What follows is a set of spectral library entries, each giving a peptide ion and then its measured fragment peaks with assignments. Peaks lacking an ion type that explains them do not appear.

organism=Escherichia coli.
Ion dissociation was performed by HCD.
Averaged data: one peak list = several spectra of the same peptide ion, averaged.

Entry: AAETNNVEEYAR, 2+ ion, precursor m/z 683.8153
[102.055, 36] (immonium E)
[115.087, 63] (a(2))
[136.076, 18] (immonium Y)
[143.081, 80] (b(2))
[158.092, 9] (y(1)-NH3)
[173.092, 10] (internal-AE-CO)
[175.119, 51] (y(1))
[201.087, 15] (internal-AE)
[213.087, 18] (internal-ET-H2O)
[216.098, 17] (internal-TN)
[229.093, 7] (internal-NN)
[231.097, 8] (internal-ET)
[246.156, 21] (y(2))
[272.124, 19] (b(3))
[409.219, 34] (y(3))
[538.262, 41] (y(4))
[649.294, 15] (y(5)-H2O)
[667.304, 100] (y(5))
[766.372, 45] (y(6))
[863.391, 10] (y(7)-NH3)
[880.415, 44] (y(7))
[977.433, 11] (y(8)-NH3)
[994.458, 49] (y(8))
[1078.484, 9] (y(9)-NH3)
[1095.507, 49] (y(9))
[1206.537, 7] (y(10)-H2O)
[1207.532, 8] (y(10)-NH3)
[1224.549, 15] (y(10))
Reliability: 99%

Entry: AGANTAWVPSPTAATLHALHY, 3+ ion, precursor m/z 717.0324
[159.092, 66] (immonium W)
[186.087, 35] (internal-AN)
[198.087, 20] (internal-NT-H2O)
[200.103, 25] (b(3))
[216.098, 52] (internal-NT)
[258.123, 75] (internal-AW)
[286.154, 21] (a(4))
[314.146, 29] (b(4))
[319.140, 100] (y(2))
[359.171, 26] (internal-TAW)
[397.182, 34] (b(5)-H2O)
[415.193, 28] (b(5))
[468.219, 39] (b(6)-H2O)
[469.203, 20] (b(6)-NH3)
[503.261, 23] (y(4))
[597.816, 30] (y(11) 2+)
[640.320, 45] (y(5))
[689.859, 28] (y(13) 2+)
[754.351, 22] (b(8)-NH3)
[854.449, 33] (y(7))
[925.489, 39] (y(8))
[996.524, 37] (y(9))
[1097.571, 24] (y(10))
[1194.625, 49] (y(11))
[1378.711, 88] (y(13))
Reliability: 99%

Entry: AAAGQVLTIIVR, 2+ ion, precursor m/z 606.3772
[143.082, 56] (b(2))
[175.119, 72] (y(1))
[214.119, 16] (b(3))
[257.125, 32] (internal-AGQ)
[500.358, 15] (y(4))
[601.405, 51] (y(5))
[714.489, 100] (y(6))
[813.555, 69] (y(7))
[941.612, 22] (y(8))
[998.638, 36] (y(9))
[1069.673, 19] (y(10))
Reliability: 99%